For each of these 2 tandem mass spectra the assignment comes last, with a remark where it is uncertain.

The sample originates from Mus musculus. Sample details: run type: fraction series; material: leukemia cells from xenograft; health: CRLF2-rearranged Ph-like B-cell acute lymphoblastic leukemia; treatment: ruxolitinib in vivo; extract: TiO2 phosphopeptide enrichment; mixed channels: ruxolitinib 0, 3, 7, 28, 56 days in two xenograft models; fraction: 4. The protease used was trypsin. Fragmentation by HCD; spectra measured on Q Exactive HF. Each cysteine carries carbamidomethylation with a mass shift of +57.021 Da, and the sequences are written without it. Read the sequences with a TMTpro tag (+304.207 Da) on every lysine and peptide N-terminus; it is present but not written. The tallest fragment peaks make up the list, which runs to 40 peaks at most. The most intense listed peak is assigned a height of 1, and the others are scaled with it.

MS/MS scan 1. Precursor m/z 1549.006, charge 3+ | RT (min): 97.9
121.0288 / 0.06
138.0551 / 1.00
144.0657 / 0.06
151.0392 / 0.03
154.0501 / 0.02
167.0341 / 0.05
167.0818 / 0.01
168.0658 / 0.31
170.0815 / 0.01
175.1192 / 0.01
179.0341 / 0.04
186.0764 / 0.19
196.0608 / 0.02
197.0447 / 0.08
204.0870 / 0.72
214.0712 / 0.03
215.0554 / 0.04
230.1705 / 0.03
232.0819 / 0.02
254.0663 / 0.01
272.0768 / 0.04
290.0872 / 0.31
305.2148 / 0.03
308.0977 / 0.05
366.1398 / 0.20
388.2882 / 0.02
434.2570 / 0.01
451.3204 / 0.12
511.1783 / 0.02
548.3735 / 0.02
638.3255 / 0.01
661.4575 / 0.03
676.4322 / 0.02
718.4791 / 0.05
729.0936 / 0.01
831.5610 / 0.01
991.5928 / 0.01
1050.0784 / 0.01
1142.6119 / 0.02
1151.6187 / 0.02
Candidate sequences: {"N[Glycan:HexNAc4Hex5NeuGc3]STLCDLCIGPLK at M+2": "90%"}
Formula: C173[13C]14H310N26[15N]4O99S2; Monoisotopic mass: 4641.9938 Da; Bonds covered: 5 of 12
Ion assignments: 138.0551 -> HexNAc fragment oxonium, 144.0657 -> HexNAc fragment oxonium, 168.0658 -> HexNAc-2H2O oxonium, 186.0764 -> HexNAc-H2O oxonium, 204.0870 -> HexNAc oxonium, 290.0872 -> NeuGc-H2O oxonium, 305.2148 -> intact tag, 308.0977 -> NeuGc oxonium, 366.1398 -> HexHexNAc oxonium, 451.3204 -> y(1), 661.4575 -> y(3), 718.4791 -> y(4), 831.5610 -> y(5), 991.5928 -> y(6), 1050.0784 -> Y0 2+, 1151.6187 -> Y1 2+

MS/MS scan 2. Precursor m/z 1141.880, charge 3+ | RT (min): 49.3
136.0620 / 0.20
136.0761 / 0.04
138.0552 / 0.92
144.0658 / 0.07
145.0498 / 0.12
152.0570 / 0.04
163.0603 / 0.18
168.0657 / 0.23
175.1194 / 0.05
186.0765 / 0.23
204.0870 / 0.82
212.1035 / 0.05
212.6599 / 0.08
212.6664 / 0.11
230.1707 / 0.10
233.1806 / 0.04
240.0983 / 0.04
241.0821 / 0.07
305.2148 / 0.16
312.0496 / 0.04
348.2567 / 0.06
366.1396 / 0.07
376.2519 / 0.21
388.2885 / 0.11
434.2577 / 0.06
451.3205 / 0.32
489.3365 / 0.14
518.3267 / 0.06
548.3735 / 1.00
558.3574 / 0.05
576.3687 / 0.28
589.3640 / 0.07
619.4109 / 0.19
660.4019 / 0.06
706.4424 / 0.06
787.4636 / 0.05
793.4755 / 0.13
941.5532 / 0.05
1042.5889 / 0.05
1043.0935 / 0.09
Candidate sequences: unidentified